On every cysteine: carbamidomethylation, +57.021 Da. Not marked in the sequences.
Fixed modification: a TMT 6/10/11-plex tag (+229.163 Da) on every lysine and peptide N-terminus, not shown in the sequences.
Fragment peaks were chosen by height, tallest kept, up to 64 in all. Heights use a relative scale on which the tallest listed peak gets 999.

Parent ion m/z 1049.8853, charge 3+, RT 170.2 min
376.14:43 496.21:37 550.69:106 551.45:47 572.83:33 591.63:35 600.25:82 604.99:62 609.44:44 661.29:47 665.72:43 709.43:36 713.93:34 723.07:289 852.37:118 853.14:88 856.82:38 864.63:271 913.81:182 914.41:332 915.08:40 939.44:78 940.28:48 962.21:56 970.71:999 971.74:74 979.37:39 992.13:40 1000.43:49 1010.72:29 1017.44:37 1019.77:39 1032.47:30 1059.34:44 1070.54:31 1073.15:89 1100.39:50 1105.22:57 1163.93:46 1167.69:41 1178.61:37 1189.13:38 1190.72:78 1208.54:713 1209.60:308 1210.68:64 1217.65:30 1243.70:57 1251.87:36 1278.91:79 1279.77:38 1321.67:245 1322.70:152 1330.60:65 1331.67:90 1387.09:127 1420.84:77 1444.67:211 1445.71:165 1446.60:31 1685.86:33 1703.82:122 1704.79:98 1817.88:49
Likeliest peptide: NMHEIYTVLNPGEVLPTAFEASEK
Probability: 0.99
PTMs: only the fixed ones
Calculated mass: 3146.6364 Da
Precursor error: -0.7 ppm
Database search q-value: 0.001
Protein: Tubulointerstitial nephritis antigen-like (TINAGL1, Q9GZM7)
Position in protein: 189-212
Organism: Homo sapiens
Termini: one end was not made by the enzyme
Residues the ladder does not order: N1-Y6, T7-V8, P11-E13, P16-A18, E20-E23
Annotated peaks:
376.14: y1
939.44: y6
1208.54: y9
604.99: y9^2
1321.67: y10
661.29: y10^2
1420.84: y11
1703.82: y14
852.37: y14^2
1817.88: y15
1017.44: b6
1217.65: b8
609.44: b8^2
1330.60: b9
665.72: b9^2
1444.67: b10
723.07: b10^2
864.63: b13^2
914.41: b14^2
970.71: b15^2
1105.22: b18^2
1178.61: b19^2
1387.09: b23^2
1685.86: y14-H2O
1000.43: b6-NH3
1100.39: b7-H2O
550.69: b7-H2O^2
600.25: b8-H2O^2
940.28: y6+i
1209.60: y9+i
1322.70: y10+i
1445.71: b10+i
1704.79: y14+i

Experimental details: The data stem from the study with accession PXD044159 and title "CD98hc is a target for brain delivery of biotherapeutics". Derived from Homo sapiens. For digestion, trypsin was used. Fragmentation by CID; spectra measured on Orbitrap Fusion. MS2 resolution: low (0.5 m/z tolerance).